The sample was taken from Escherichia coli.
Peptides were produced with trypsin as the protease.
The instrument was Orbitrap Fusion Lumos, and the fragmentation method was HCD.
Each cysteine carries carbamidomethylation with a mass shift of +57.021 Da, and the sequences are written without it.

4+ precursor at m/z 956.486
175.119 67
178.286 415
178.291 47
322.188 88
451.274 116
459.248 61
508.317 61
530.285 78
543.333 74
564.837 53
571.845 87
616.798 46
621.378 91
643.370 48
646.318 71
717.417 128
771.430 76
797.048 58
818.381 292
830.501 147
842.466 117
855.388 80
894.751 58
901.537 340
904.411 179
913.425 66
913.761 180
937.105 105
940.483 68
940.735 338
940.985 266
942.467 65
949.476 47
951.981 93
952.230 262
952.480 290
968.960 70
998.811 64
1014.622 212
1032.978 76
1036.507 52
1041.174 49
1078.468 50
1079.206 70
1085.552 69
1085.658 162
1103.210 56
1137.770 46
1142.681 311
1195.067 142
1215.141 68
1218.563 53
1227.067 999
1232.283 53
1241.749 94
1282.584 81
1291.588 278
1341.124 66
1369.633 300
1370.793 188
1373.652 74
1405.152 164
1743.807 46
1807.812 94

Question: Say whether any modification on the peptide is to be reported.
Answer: Yes. On the peptide: oxidation on M25.

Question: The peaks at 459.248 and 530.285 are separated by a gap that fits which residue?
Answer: A gap of 71.037 fits alanine (A), residue mass 71.037.

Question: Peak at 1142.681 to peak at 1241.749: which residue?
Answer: A residue mass of 99.068, that of valine (V), matches the observed gap of 99.068.

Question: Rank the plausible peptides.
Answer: KTSSLSILAIAGVEPYQEKPGEEYM[+15.9949]NEAQLAHFR 99%

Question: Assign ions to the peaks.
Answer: 175.12 y1 | 322.19 y2 | 451.27 b9^2 | 459.25 y3 | 530.29 y4 | 543.33 b11^2 | 571.85 b12^2 | 616.80 y10^2 | 621.38 b13^2 | 643.37 y5 | 646.32 internal PYQEK | 717.42 b7 | 771.43 y6 | 818.38 y20^3 | 830.50 b8 | 842.47 y7 | 901.54 b9 | 904.41 y15^2 | 913.43 y23^3 | 913.76 y23^3 iso1 | 937.11 y24^3 | 940.48 parent-CH4SO^4 | 951.98 parent-H2O^4 | 952.23 parent-NH3^4 | 952.48 parent-NH3^4 iso1 | 1014.62 b10 | 1032.98 y17^2 | 1085.55 y9 | 1085.66 b11 | 1142.68 b12 | 1195.07 y20-CH4SO^2 | 1218.56 y20-NH3^2 | 1227.07 y20^2 | 1232.28 y33^3 | 1241.75 b13 | 1282.58 y21-H2O^2 | 1291.59 y21^2 | 1341.12 y22^2 | 1369.63 y23^2 | 1370.79 b14 | 1405.15 y24^2 | 1743.81 y15-CH4SO | 1807.81 y15

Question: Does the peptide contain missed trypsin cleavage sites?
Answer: Missed cleavage count: 1; located after K1.

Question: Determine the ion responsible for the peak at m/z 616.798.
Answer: m/z 616.798: y10^2, the last 10 residues (MNEAQLAHFR), charge 2+.

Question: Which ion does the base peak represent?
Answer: m/z 1227.067 is assigned as y20^2, that is, the last 20 residues (PYQEKPGEEYMNEAQLAHFR), charge 2+.